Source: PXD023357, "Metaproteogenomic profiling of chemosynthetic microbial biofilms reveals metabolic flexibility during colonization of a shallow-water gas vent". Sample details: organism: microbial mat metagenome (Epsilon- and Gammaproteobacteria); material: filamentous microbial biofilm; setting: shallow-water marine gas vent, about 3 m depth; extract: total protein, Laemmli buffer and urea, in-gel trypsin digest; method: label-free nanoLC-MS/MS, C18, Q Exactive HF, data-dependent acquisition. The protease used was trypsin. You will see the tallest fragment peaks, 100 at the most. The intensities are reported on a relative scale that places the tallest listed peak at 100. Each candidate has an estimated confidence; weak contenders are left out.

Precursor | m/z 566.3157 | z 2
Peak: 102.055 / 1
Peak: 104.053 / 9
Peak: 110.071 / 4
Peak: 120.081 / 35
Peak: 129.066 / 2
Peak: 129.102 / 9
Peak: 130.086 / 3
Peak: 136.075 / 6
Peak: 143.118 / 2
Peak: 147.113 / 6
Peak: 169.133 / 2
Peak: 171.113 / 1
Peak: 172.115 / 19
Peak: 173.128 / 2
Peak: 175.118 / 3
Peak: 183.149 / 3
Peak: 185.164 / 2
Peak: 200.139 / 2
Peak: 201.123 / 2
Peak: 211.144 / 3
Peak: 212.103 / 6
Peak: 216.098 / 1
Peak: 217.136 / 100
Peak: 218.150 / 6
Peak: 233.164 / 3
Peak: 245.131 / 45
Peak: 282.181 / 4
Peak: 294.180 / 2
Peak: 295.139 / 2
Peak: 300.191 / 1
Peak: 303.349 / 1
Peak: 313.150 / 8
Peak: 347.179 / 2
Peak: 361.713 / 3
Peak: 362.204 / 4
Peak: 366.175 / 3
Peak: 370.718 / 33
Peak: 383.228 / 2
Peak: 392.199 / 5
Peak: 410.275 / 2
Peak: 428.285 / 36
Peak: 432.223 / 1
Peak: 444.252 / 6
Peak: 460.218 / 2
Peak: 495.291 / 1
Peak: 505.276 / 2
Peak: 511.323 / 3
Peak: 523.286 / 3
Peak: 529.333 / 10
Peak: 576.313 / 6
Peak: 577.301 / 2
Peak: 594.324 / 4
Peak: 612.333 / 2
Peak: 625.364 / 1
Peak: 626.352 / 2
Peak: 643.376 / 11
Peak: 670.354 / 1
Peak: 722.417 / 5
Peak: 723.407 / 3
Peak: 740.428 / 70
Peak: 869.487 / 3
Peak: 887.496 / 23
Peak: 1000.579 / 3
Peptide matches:
1. MLFPNTPLAK	very strong
Modified residues: none | Explained intensity: 87% | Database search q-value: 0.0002 | Observed mass: 1130.617 Da
Peak identities:
ion	m/z
y(1)	147.113
y(2)	218.150
y(4)	428.285
y(5)	529.333
y(6)	643.376
y(7)	740.428
y(7)^2	370.718
y(8)	887.496
y(8)^2	444.252
y(9)	1000.579
b(2)	245.131
b(3)	392.199
y(1)-H2O	129.102
y(1)-NH3	130.086
y(2)-H2O	200.139
y(2)-NH3	201.123
y(4)-H2O	410.275
y(5)-H2O	511.323
y(6)-H2O	625.364
y(6)-NH3	626.352
y(7)-H2O	722.417
y(7)-NH3	723.407
y(7)-H2O^2	361.713
y(7)-NH3^2	362.204
y(8)-H2O	869.487
a(2)	217.136
PL-CO internal	183.149
PL internal	211.144
PN internal	212.103
NT internal	216.098
PLA internal	282.181
PNT-H2O internal	295.139
PNT internal	313.150
TPLA internal	383.228
FPNT internal	460.218
PNTPL internal	523.286
PNTPLA internal	594.324
immonium M	104.053
immonium F	120.081